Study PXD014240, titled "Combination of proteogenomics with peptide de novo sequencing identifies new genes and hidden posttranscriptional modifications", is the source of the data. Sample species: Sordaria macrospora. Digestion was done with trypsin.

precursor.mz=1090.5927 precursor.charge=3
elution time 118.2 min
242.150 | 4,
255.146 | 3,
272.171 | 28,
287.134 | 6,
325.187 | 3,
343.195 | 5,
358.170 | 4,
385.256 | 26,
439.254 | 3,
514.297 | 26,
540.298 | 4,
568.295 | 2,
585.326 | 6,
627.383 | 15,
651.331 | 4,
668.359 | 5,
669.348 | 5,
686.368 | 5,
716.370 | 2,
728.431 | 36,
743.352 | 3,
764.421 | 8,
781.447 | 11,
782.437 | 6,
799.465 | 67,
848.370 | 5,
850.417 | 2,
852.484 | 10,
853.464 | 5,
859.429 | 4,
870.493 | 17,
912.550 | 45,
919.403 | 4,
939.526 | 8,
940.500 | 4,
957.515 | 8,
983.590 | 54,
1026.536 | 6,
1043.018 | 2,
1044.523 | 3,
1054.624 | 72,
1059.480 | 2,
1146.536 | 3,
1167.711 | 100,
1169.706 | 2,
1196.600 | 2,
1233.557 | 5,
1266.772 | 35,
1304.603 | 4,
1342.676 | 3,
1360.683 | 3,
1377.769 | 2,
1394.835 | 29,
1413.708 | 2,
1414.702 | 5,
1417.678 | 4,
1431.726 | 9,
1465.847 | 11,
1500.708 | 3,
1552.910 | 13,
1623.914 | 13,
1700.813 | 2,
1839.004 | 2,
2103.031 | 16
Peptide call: QLTLETLASSSTQASQASAQVIAAIATIELPR
Reliability: 99%
Could also be: none close
Molecular formula: C140H241N39O50
Monoisotopic mass: 3268.7514 Da
Matched intensity: 92%
Bond coverage: 23 of 31
Protein match: Importin-95 (SMACR_05454, A0A8S8ZI08)
Protein positions: 98-129
Species: Sordaria macrospora
Observed mass: 3268.756 Da
Order taken from the database: Q1-L2, L4-E5, S10-Q13, S15-Q16, I25-A26, P31-R32
Fragment ions: 1167.711 is y11, 1054.624 is y10, 799.465 is b7, 983.590 is y9, 912.550 is y8, 728.431 is y6, 1266.772 is y12, 1394.835 is y13, 272.171 is y2, 514.297 is y4, 385.256 is y3, 870.493 is b8, 2103.031 is b21, 627.383 is y5, 1552.910 is y15, 1623.914 is y16, 781.447 is b7-H2O, 1465.847 is y14, 852.484 is b8-H2O, 1431.726 is b14, 957.515 is b9, 939.526 is b9-H2O, 782.437 is b7-NH3, 585.326 is b5, 1026.536 is b10-H2O, 287.134 is QAS internal, 686.368 is b6, 853.464 is b8-NH3, 1414.702 is b14-NH3, 343.195 is b3, 668.359 is b6-H2O, 669.348 is b6-NH3, 940.500 is b9-NH3, 358.170 is ASQA internal, 242.150 is b2, 1360.683 is b13, 439.254 is b4-NH3, 255.146 is y2-NH3, 325.187 is b3-H2O, 1342.676 is b13-H2O, 1839.004 is y18, 568.295 is b5-NH3, 1700.813 is b17-NH3, 1413.708 is b14-H2O